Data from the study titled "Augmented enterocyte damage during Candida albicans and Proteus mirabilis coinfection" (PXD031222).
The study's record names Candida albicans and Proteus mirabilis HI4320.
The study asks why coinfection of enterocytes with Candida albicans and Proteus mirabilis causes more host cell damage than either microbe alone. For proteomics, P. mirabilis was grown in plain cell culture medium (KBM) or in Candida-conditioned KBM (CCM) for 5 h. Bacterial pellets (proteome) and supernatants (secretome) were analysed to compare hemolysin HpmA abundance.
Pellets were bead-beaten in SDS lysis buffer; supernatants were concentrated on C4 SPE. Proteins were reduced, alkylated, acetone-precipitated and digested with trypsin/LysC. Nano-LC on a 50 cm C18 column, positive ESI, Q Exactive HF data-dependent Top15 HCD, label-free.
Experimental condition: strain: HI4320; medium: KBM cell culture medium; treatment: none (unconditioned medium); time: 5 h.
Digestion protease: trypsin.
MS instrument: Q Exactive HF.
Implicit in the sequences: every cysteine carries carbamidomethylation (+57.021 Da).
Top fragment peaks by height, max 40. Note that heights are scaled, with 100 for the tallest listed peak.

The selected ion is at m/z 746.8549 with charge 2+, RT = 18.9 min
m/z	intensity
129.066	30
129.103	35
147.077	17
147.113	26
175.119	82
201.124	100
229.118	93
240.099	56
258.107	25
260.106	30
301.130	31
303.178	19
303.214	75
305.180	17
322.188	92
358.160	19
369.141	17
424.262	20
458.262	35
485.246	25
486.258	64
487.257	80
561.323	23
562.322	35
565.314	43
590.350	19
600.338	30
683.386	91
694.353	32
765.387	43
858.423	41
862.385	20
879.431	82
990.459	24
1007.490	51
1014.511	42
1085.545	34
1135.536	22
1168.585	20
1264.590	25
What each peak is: 147.113 y1 +K, 303.214 y2 +R, 565.314 y4 +FD, 694.353 y5 +E, 765.387 y6 +A, 879.431 y7 +N, 1007.490 y8 +Q, 1264.590 y10 +EQ, 229.118 b2 +VE, 358.160 b3 +E, 129.103 y1-H2O, 990.459 y8-NH3, 201.124 a2
Candidate: VEEQQNAEFDRK (firm)
PTMs: none
Chemical formula: C62H97N19O24
Theoretical neutral mass: 1491.6954 Da
Bond coverage: 9 of 11
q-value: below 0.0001
Residues the ladder does not order: V1-E2, F9-D10